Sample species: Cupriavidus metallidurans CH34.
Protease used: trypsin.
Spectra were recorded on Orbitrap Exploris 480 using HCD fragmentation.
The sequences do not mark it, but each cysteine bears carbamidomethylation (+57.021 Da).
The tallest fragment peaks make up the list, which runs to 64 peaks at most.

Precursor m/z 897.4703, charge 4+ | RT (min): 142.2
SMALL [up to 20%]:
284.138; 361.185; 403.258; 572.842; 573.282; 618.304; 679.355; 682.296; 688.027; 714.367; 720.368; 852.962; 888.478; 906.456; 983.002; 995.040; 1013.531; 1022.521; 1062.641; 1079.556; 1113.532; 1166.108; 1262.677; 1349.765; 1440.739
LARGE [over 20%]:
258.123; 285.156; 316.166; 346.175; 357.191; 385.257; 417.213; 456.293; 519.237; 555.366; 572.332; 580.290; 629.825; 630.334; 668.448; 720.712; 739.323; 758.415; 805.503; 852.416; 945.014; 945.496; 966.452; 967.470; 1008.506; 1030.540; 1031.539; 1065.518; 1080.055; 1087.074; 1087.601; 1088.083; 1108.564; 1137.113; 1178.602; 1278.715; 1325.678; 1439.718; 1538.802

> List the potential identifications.
  TPFAYVTLDLHLGPPPESGGTSASESGLHLVAPLR: 0.99

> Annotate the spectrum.
1031.539 -> y21^2, 456.293 -> y4, 1080.055 -> y22^2, 555.366 -> y5, 668.448 -> y6, 417.213 -> b4, 805.503 -> y7, 346.175 -> b3, 1278.715 -> y12, 1108.564 -> y23^2, 629.825 -> b11^2, 385.257 -> y3, 316.166 -> int PFA, 1008.506 -> b9, 679.355 -> b6, 1022.521 -> y21-18^2, 1349.765 -> y13, 688.027 -> y21^3, 983.002 -> y20^2, 720.368 -> y22^3, 403.258 -> y7^2, 1062.641 -> y10